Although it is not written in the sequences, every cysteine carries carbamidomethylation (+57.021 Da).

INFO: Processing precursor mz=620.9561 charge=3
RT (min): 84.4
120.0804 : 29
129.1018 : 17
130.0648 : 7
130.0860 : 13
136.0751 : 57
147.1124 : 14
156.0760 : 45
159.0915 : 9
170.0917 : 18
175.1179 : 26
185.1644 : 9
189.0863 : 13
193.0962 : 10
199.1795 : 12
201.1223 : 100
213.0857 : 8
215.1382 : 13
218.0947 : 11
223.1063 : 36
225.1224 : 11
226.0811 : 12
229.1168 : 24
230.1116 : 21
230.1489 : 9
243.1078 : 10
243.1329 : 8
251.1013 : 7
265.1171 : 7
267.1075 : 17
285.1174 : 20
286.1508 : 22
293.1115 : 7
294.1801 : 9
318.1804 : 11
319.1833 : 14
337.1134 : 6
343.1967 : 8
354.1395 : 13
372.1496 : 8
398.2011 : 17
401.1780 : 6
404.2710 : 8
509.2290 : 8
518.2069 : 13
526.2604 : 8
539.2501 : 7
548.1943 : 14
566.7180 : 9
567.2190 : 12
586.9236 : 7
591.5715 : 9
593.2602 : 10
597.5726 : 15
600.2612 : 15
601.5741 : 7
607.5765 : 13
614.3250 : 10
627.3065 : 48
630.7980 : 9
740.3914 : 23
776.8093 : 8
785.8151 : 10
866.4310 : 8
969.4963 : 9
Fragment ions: 156.08 -> y1 +H, 285.12 -> y2 +E, 398.20 -> y3 +I, 526.26 -> y4 +Q, 627.31 -> y5 +T, 740.39 -> y6 +I, 969.50 -> y8 +TQ, 229.12 -> b2 +DI, 600.26 -> b5 +ENQ, 267.11 -> y2-H2O, 509.23 -> y4-NH3, 201.12 -> a2, 343.20 -> internal TQI, 354.14 -> internal ENQ-H2O, 372.15 -> internal ENQ, 136.08 -> imm Y
Leading candidate: DIENQYETQITQIEH
Confidence in the match: 0.99
Modified residues: none | Calculated mass: 1859.8537 Da | Backbone bonds with an ion: 9 of 14 | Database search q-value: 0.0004 | Source protein: Keratin, type I cytoskeletal 9 (KRT9, P35527) | Protein positions: 340-354 | Observed mass: 1859.846 Da | Residues the ladder does not order: D1-I2, E3-Q5, Y6-E7, T8-Q9

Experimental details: Sample: Mus musculus. The study examines how pancreatic cancer-induced cachexia changes the active kinome of skeletal muscle. Mice received orthotopic pancreatic cancer cells or a sham surgery. Quadriceps muscle was collected when tumour-bearing mice showed cachexia and was profiled by kinase inhibitor bead enrichment and LC-MS/MS. Peptides were produced with trypsin as the protease. Instrument: Q Exactive HF; fragmentation: HCD.